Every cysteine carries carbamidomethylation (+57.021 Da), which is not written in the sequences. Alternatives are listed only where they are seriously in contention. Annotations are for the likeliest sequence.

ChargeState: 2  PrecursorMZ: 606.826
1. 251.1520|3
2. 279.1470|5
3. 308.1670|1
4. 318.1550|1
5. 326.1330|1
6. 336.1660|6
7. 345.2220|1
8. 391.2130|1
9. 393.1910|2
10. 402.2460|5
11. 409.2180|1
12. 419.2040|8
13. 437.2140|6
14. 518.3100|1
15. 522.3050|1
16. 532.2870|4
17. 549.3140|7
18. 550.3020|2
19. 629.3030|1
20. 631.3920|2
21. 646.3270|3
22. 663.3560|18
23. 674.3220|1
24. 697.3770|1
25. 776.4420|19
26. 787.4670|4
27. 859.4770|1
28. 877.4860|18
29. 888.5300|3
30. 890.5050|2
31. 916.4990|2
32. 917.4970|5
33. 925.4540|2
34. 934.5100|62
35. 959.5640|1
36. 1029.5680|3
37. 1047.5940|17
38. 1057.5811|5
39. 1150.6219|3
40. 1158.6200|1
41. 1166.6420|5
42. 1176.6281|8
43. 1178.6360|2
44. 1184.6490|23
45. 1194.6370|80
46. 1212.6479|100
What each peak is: y3 +GIR 345.2220, y4 +G 402.2460, y5 +F 549.3140, y6 +N 663.3560, y7 +L 776.4420, y8 +T 877.4860, y9 +G 934.5100, y10 +L 1047.5940, b2 +[Formyl]-HL 279.1470, b3 +G 336.1660, b4 +T 437.2140, b5 +L 550.3020, b9 925.4540, y8-H2O 859.4770, y9-H2O 916.4990, b3-H2O 318.1550, b4-H2O 419.2040, b5-H2O 532.2870, b6-H2O 646.3270, a2 251.1520, a4 409.2180, a5 522.3050, precursor 1212.6479
Top hit: [Formyl]-HLGTLNFGGIR (confidence 0.85)
Calculated monoisotopic mass: 1211.6411 Da | Backbone bonds with an ion: 9 of 10 | Protein match: V-type proton ATPase 116 kDa subunit a 1 (Atp6v0a1, Q9Z1G4) | Protein positions: 675-685

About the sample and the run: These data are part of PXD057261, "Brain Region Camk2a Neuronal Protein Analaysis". Source organism: Mus musculus. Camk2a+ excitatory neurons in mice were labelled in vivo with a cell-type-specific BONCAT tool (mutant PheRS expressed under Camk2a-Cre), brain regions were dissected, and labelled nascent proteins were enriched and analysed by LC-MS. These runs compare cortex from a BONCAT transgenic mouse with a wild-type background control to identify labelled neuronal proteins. The sample: extract: BONCAT-labelled protein enrichment (DBCO beads). Cleavage enzyme: trypsin. The measurements were made on timsTOF Pro.